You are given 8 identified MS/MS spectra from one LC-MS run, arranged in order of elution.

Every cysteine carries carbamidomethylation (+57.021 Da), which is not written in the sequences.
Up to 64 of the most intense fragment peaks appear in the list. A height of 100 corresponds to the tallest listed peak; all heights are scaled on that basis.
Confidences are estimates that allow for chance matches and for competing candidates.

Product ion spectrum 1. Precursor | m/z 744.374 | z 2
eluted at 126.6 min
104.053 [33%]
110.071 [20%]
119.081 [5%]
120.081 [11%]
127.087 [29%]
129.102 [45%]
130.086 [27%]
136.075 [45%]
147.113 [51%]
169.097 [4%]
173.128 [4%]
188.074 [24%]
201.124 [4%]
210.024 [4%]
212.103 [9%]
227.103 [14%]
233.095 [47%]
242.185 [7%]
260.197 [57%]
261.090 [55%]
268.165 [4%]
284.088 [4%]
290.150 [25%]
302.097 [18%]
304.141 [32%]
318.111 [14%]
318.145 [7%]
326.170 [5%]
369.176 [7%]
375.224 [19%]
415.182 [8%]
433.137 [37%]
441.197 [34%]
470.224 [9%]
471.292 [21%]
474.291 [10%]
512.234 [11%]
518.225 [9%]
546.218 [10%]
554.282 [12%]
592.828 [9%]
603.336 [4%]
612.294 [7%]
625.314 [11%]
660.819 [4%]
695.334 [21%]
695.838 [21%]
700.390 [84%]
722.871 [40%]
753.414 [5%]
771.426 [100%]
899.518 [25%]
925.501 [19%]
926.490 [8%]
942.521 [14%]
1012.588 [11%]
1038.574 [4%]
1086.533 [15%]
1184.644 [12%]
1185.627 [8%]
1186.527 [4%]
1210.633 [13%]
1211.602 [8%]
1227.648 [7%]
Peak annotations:
- 147.11: y1 +K
- 260.20: y2 +I
- 375.22: y3 +D
- 474.29: y4 +V
- 603.34: y5 +E
- 700.39: y6 +P
- 771.43: y7 +A
- 942.52: y8 +K(+43.01)
- 1227.65: y11 +GDL
- 261.09: b2 +ME
- 318.11: b3 +G
- 433.14: b4 +D
- 546.22: b5 +L
- 129.10: y1-H2O
- 130.09: y1-NH3
- 242.19: y2-H2O
- 753.41: y7-H2O
- 925.50: y8-NH3
- 1038.57: y9-NH3
- 1210.63: y11-NH3
- 233.10: a2
- 518.23: a5
- 169.10: internal AP
- 227.10: internal PE
- 284.09: internal EGD-H2O
- 302.10: internal EGD
- 326.17: internal PEV
- 415.18: internal EGDL
- 441.20: internal PEVD
- 554.28: internal PEVDI
- 104.05: immonium M
Call: MEGDLK(+43.01)APEVDIK (high, 98%)
Modifications: carbamylation on K6
Calculated monoisotopic mass: 1486.7337 Da
Explained intensity: 62%
Source protein: Neuroblast differentiation-associated protein AHNAK (AHNAK, Q09666)
Residues the ladder does not order: M1-E2

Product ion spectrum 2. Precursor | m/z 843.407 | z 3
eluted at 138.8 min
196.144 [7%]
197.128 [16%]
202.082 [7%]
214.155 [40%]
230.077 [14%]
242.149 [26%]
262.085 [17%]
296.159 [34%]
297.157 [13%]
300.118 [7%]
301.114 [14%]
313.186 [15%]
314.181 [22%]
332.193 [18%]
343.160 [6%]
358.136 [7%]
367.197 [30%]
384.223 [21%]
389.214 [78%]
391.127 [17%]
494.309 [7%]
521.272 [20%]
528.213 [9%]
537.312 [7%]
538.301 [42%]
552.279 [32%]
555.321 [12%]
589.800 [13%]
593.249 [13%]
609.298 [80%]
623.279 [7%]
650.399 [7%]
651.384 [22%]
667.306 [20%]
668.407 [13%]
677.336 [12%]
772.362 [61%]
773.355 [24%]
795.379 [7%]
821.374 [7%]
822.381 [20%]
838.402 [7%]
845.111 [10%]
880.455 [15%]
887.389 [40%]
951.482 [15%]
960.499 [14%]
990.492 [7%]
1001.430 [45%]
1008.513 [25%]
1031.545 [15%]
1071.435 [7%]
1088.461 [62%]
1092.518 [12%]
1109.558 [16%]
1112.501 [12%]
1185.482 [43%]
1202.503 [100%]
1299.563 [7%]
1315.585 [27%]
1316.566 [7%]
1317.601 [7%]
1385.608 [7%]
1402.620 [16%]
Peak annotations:
- 332.19: y3 +GQK
- 389.21: y4 +G
- 552.28: y5 +Y
- 609.30: y6 +G
- 772.36: y7 +Y
- 887.39: y8 +D
- 1001.43: y9 +N
- 1088.46: y10 +S
- 1202.50: y11 +N
- 1315.59: y12 +L
- 1402.62: y13 +S
- 242.15: b2 +QI
- 313.19: b3 +A
- 384.22: b4 +A
- 555.32: b5 +K(+43.01)
- 668.41: b6 +I
- 314.18: y3-H2O
- 1071.44: y10-NH3
- 1185.48: y11-NH3
- 296.16: b3-NH3
- 367.20: b4-NH3
- 537.31: b5-H2O
- 538.30: b5-NH3
- 650.40: b6-H2O
- 651.38: b6-NH3
- 880.46: b9-NH3
- 951.48: b10-NH3
- 1008.51: b11-NH3
- 1109.56: b12-NH3
- 214.16: a2
- 202.08: internal NS
- 230.08: internal ND
- 301.11: internal GGDA
- 343.16: internal IGGD
Call: QIAAK(+43.01)IGGDAGTSLNSNDYGYGGQK (high, 99%)
Modifications: carbamylation on K5
Calculated monoisotopic mass: 2527.1939 Da
Explained intensity: 75%
Source protein: Far upstream element-binding protein 1 (FUBP1, Q96AE4)
Residues the ladder does not order: Q1-I2, G7-T12, G23-K25

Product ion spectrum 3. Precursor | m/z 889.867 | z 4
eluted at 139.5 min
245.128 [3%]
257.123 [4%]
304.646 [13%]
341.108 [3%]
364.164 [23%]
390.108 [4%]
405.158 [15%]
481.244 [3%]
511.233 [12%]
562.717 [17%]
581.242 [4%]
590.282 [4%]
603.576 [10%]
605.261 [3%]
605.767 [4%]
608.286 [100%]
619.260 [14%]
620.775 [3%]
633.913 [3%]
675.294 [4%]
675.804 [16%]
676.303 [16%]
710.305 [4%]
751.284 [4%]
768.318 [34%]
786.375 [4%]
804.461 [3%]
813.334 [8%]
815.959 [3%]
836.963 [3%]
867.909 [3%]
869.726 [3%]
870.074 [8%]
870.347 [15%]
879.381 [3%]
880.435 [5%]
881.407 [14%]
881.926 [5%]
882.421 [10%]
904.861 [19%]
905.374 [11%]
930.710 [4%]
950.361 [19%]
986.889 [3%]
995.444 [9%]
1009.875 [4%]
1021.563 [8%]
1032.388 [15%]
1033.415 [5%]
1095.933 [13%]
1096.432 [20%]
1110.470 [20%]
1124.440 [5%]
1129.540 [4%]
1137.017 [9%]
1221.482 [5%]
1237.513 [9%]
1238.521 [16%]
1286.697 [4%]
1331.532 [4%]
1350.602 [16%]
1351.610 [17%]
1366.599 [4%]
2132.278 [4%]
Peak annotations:
- 364.16: y3 +CGK
- 511.23: y4 +F
- 608.29: y5 +P
- 304.65: y5++
- 768.32: y6 +C
- 881.41: y7 +L
- 995.44: y8 +N
- 1110.47: y9 +D
- 1238.52: y10 +Q
- 1366.60: y11 +Q
- 1124.44: b9
- 562.72: b9++
- 1237.51: b10 +L
- 619.26: b10++
- 1350.60: b11 +I
- 675.80: b11++
- 813.33: b13++ +CD
- 870.35: b14++ +N
- 950.36: b15++ +C
- 633.91: b15+++
- 1095.93: b17++ +YQ
- 751.28: y6-NH3
- 675.29: y11-NH3++
- 1096.43: a9
- 245.13: internal PF
- 257.12: internal QQ
- 390.11: internal CDN
- 405.16: internal CPF
- 676.30: b11++ 13C
- 1351.61: b11 13C
Call: SSSQWHHNCLICDNCYQQQDNLCPFCGK (high, 99%)
Modifications: only the fixed ones
Calculated monoisotopic mass: 3555.4271 Da
Explained intensity: 71%
Source protein: Histone-lysine N-methyltransferase 2C (KMT2C, Q8NEZ4)
Residues the ladder does not order: S1-C9, C12-D13, Y16-Q17, C26-K28

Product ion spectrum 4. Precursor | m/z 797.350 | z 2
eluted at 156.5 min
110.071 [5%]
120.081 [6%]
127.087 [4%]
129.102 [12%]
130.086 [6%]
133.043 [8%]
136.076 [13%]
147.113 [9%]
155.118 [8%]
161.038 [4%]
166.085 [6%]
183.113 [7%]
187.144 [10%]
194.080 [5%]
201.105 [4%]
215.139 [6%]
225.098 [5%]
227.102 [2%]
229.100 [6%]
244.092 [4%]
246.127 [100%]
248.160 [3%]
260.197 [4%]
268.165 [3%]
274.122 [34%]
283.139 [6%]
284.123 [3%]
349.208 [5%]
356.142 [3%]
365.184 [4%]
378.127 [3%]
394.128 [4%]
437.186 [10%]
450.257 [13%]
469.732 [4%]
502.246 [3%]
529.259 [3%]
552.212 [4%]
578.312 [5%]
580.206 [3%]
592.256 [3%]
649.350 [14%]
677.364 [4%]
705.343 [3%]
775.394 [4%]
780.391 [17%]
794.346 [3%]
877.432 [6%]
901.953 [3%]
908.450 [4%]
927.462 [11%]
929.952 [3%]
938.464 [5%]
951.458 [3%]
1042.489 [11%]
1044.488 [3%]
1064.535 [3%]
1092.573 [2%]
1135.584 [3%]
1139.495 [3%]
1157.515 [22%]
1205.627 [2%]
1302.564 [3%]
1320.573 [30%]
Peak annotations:
- 147.11: y1 +K
- 248.16: y2 +T
- 349.21: y3 +T
- 450.26: y4 +T
- 578.31: y5 +Q
- 649.35: y6 +A
- 780.39: y7 +M
- 927.46: y8 +F
- 1042.49: y9 +D
- 1157.52: y10 +D
- 1320.57: y11 +Y
- 274.12: b2 +CL
- 437.19: b3 +Y
- 552.21: b4 +D
- 129.10: y1-H2O
- 130.09: y1-NH3
- 1139.50: y10-H2O
- 1302.56: y11-H2O
- 133.04: a1
- 246.13: a2
- 378.13: internal DDF
- 120.08: immonium F
- 136.08: immonium Y
Call: CLYDDFMAQTTTK (high, 99%)
Modifications: only the fixed ones
Calculated monoisotopic mass: 1592.6851 Da
Explained intensity: 67%
Source protein: Helicase SRCAP (SRCAP, Q6ZRS2)
Residues the ladder does not order: C1-L2

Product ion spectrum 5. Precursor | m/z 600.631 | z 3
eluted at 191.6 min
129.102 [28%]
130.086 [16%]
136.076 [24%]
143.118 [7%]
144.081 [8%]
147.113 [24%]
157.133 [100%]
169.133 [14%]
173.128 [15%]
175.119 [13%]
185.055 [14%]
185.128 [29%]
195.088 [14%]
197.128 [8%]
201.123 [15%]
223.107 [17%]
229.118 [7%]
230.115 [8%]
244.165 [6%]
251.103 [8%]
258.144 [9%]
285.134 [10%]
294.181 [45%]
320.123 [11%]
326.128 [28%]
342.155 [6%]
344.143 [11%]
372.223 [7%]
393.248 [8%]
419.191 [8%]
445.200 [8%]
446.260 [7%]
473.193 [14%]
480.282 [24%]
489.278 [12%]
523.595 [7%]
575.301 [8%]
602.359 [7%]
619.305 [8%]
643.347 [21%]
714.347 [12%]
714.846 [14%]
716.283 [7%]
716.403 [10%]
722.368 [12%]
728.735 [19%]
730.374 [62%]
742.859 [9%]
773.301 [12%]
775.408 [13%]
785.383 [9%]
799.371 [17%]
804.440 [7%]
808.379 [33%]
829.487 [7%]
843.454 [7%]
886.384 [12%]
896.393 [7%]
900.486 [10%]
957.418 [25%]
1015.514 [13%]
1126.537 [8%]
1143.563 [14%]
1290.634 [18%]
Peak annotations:
- 147.11: y1 +K
- 294.18: y2 +F
- 393.25: y3 +V
- 197.13: y3++
- 480.28: y4 +S
- 643.35: y5 +Y
- 730.37: y6 +S
- 843.45: y7 +L
- 900.49: y8 +G
- 1015.51: y9 +D
- 1143.56: y10 +Q
- 1290.63: y11 +F
- 714.35: y12++ +H
- 742.86: y13++ +G
- 808.38: y14++ +M
- 185.13: b2 +AL
- 785.38: b7
- 957.42: b9 +DG
- 129.10: y1-H2O
- 130.09: y1-NH3
- 1126.54: y10-NH3
- 799.37: y14-H2O++
- 157.13: a2
- 173.13: internal LS-CO
- 195.09: internal GH
- 201.12: internal LS
- 223.11: internal SY-CO
- 251.10: internal SY
- 258.14: internal GLS
- 285.13: internal HF
- 326.13: internal MGH
- 342.16: internal GHF
- 473.19: internal MGHF
- 136.08: immonium Y
- 714.85: y12++ 13C
Call: ALMGHFQDGLSYSVFK (high, 99%)
Modifications: none
Calculated monoisotopic mass: 1798.8712 Da
Explained intensity: 72%
Source protein: Apoptosis facilitator Bcl-2-like protein 14 (BCL2L14, Q9BZR8)
Residues the ladder does not order: A1-L2

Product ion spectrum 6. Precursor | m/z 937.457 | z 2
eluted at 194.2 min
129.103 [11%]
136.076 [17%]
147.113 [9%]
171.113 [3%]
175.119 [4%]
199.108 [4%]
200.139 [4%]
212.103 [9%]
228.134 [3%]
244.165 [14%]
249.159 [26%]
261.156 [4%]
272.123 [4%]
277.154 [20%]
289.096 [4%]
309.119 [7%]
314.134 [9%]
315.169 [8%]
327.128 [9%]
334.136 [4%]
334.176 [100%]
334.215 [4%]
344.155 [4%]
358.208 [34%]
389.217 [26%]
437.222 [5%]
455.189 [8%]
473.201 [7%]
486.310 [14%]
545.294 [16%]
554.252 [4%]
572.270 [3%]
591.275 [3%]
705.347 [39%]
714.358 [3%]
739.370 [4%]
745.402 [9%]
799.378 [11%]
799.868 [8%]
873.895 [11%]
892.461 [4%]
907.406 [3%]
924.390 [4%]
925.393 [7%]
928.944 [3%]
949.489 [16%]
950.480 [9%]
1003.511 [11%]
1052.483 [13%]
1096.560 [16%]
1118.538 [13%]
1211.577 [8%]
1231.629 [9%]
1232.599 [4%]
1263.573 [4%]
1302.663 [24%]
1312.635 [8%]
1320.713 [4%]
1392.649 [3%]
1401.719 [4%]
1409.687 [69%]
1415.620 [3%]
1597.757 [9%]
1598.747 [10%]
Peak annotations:
- 147.11: y1 +K
- 261.16: y2 +N
- 358.21: y3 +P
- 745.40: y6 +CVK
- 892.46: y7 +F
- 949.49: y8 +G
- 1096.56: y9 +F
- 1211.58: y10 +D
- 1312.64: y11 +T
- 1409.69: y12 +P
- 705.35: y12++
- 1597.76: y14 +GM
- 799.38: y14++
- 277.15: b2 +LY
- 334.18: b3 +G
- 129.10: y1-H2O
- 1392.65: y12-NH3
- 907.41: b8-H2O
- 249.16: a2
- 928.94: p-NH3++
- 171.11: internal PT-CO
- 199.11: internal PT
- 212.10: internal PN
- 314.13: internal PTD
- 136.08: immonium Y
- 1598.75: y14 13C
Call: LYGMPTDFGFCVKPNK (high, 99%)
Modifications: only the fixed ones
Calculated monoisotopic mass: 1872.8903 Da
Explained intensity: 61%
Source protein: Growth factor receptor-bound protein 7 (GRB7, Q14451)
Residues the ladder does not order: L1-Y2, C11-K13

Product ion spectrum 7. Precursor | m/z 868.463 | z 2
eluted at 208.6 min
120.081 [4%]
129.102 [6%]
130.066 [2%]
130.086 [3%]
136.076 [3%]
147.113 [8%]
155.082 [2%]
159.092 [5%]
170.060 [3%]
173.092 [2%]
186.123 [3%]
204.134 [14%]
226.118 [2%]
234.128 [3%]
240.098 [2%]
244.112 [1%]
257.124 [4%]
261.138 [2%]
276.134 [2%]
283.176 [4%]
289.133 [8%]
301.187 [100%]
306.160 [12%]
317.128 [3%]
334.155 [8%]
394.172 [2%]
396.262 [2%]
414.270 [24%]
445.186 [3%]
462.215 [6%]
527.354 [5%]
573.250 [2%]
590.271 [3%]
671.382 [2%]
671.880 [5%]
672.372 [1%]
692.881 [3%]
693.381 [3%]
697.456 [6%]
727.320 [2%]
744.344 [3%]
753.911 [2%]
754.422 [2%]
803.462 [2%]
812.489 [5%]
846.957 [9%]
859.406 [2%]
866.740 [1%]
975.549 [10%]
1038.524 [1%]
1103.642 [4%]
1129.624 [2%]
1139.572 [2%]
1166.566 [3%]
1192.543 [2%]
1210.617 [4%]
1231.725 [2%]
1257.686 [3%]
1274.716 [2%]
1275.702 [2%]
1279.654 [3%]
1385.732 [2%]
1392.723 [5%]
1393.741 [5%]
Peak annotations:
- 147.11: y1 +K
- 204.13: y2 +G
- 301.19: y3 +P
- 414.27: y4 +L
- 527.35: y5 +I
- 697.46: y7 +GI
- 812.49: y8 +D
- 975.55: y9 +Y
- 1274.72: y11 +QK(+43.01)
- 334.16: b2 +WF
- 462.22: b3 +Q
- 590.27: b4 +Q
- 129.10: y1-H2O
- 130.09: y1-NH3
- 186.12: y2-H2O
- 283.18: y3-H2O
- 396.26: y4-H2O
- 1129.62: y10-NH3
- 1257.69: y11-NH3
- 1385.73: y12-NH3
- 692.88: y12-H2O++
- 445.19: b3-NH3
- 573.25: b4-NH3
- 744.34: b5-NH3
- 1192.54: b9-NH3
- 306.16: a2
- 155.08: internal PG
- 257.12: internal QQ
- 276.13: internal FQ
- 120.08: immonium F
- 136.08: immonium Y
- 159.09: immonium W
- 693.38: y12-H2O++ 13C
Call: WFQQK(+43.01)YDGIILPGK (high, 99%)
Modifications: carbamylation on K5
Calculated monoisotopic mass: 1734.9093 Da
Explained intensity: 75%
Source protein: Large ribosomal subunit protein uL5 (RPL11, P62913)
Residues the ladder does not order: W1-F2, G8-I9

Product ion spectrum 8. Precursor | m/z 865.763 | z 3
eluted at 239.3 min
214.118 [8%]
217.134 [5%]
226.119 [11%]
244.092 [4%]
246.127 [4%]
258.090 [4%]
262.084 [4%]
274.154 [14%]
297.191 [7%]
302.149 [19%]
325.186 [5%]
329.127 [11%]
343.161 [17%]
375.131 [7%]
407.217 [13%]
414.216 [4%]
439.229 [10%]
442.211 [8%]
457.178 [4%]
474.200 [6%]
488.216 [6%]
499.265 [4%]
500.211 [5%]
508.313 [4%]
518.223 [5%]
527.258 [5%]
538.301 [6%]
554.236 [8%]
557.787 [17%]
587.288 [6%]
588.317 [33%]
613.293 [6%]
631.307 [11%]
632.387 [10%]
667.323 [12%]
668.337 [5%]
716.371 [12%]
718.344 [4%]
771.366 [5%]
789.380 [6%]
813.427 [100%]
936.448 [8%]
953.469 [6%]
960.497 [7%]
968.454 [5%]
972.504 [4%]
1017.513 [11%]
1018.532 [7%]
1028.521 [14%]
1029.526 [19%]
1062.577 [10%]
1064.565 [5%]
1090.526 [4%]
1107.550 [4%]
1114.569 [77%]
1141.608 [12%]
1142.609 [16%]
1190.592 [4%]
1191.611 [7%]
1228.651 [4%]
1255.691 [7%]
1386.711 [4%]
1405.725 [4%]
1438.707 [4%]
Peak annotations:
- 588.32: y5
- 716.37: y7 +GA
- 813.43: y8 +P
- 407.22: y8++
- 960.50: y9 +F
- 1017.51: y10 +G
- 1114.57: y11 +P
- 557.79: y11++
- 302.15: b3 +GPF
- 518.22: b5 +SE
- 631.31: b6 +I
- 718.34: b7 +S
- 789.38: b8 +A
- 936.45: b9 +F
- 1107.55: b10 +K(+43.01)
- 500.21: b5-H2O
- 613.29: b6-H2O
- 771.37: b8-H2O
- 1090.53: b10-NH3
- 1190.59: b11-H2O
- 274.15: a3
- 226.12: internal PGA
- 258.09: internal PC
- 262.08: internal TC
- 329.13: internal APC
- 442.21: internal PCAI
- 527.26: internal PGFPGA
- 554.24: internal PGAPCA
Call: GPFSEISAFK(+43.01)TCLPGFPGAPCAIK (high, 99%)
Modifications: carbamylation on K10
Calculated monoisotopic mass: 2594.2662 Da
Explained intensity: 62%
Source protein: Host cell factor 1 (HCFC1, P51610)
Residues the ladder does not order: G1-F3, S4-E5, T11-L13, G18-A19, P20-K24

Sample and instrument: The biological source of the sample is Homo sapiens. Sample conditions: strain: LoVo. The protease used was trypsin. Peptides were fragmented with HCD.